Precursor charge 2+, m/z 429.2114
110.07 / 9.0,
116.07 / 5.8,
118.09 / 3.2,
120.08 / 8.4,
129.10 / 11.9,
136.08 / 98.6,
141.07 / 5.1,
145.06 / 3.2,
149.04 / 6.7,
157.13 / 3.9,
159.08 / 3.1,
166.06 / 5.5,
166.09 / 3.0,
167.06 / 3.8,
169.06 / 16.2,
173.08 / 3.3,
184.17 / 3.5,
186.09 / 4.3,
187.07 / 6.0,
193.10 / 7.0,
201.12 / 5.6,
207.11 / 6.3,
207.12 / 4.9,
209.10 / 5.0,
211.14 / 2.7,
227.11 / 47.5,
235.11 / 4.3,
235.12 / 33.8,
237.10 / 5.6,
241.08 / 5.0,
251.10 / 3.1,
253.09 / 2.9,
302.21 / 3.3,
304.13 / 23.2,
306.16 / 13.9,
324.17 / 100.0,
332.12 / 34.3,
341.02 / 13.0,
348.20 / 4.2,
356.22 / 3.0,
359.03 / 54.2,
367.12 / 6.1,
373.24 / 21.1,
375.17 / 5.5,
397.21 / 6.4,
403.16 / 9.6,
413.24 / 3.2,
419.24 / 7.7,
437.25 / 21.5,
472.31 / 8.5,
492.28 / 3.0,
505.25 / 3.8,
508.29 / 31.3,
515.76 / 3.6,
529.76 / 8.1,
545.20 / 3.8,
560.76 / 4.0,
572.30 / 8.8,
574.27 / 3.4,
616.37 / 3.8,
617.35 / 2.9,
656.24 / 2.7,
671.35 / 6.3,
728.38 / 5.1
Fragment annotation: 227.11 (y2 +HA) | 324.17 (y3 +P) | 437.25 (y4 +L) | 508.29 (y5 +A) | 671.35 (y6 +Y) | 728.38 (y7 +G) | 187.07 (b2 +EG) | 209.10 (y2-H2O) | 306.16 (y3-H2O) | 419.24 (y4-H2O) | 169.06 (b2-H2O) | 332.12 (b3-H2O) | 403.16 (b4-H2O) | 159.08 (a2) | 207.11 (internal YA-CO) | 207.12 (internal PH-CO) | 211.14 (internal LP) | 235.11 (internal YA) | 235.12 (internal PH) | 348.20 (internal LPH) | 110.07 (Imm-H) | 136.08 (Imm-Y)
Sequence: EGYALPHA
Estimated confidence: 0.99
Modifications: none
Chemical formula: C39H56N10O12
Mass error: +0.4 ppm
Intensity explained: 61%
Bonds covered: 6 of 7
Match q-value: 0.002
Observed mass: 856.408 Da

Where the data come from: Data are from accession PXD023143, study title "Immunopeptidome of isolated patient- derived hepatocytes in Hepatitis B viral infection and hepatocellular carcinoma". The sample was taken from Homo sapiens. The sample: extract: HLA-I bound peptides (immunoprecipitation). The workflow contained no protease digestion step. Data were collected with HCD fragmentation on Orbitrap Fusion Lumos.